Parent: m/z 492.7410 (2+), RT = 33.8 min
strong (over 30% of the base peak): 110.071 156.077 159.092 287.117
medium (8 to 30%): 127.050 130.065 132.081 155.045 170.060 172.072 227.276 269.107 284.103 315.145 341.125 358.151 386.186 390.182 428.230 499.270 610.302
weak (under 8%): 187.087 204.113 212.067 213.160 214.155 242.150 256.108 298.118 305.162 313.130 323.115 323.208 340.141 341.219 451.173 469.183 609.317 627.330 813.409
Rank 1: GNWQLVMH - almost certain
PTMs: none | Molecular formula: C44H65N13O11S | Theoretical neutral mass: 983.4647 Da | Explained intensity: 75% | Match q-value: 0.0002 | Observed mass: 983.467 Da | Cleavage: one end was not made by the enzyme
Marked peaks: {"156.077": "y1", "287.117": "y2", "386.186": "y3", "499.270": "y4", "627.330": "y5", "813.409": "y6", "172.072": "b2", "358.151": "b3", "269.107": "y2-H2O", "610.302": "y5-NH3", "155.045": "b2-NH3", "340.141": "b3-H2O", "341.125": "b3-NH3", "469.183": "b4-NH3", "213.160": "int LV", "214.155": "int QL-CO", "242.150": "int QL", "315.145": "int WQ", "341.219": "int QLV", "428.230": "int WQL", "110.071": "imm(H)", "159.092": "imm(W)"}

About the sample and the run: Digestion protease: trypsin. Spectra were acquired by HCD fragmentation.